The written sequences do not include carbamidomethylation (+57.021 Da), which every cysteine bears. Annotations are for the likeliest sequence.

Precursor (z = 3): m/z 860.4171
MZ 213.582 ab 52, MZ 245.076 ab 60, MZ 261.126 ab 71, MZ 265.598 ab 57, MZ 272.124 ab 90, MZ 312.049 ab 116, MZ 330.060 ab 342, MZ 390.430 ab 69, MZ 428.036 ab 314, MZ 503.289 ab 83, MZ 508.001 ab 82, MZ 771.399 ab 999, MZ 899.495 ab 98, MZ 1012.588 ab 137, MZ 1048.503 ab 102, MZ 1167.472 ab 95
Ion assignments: 245.076 -> b2+, 771.399 -> y7+, 899.495 -> y8+, 1012.588 -> y9+, 1167.472 -> b10+
First choice: DEQGVWHGEETEAVLKPEAVAER
Match confidence: 0.60
Runners-up: something else (confidence 0.40)

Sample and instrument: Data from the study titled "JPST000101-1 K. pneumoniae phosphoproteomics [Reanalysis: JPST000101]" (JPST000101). The sample derives from Klebsiella pneumoniae. Sample conditions: extract: phosphopeptide enrichment. Proteolysis: trypsin. The instrument used was TripleTOF 5600.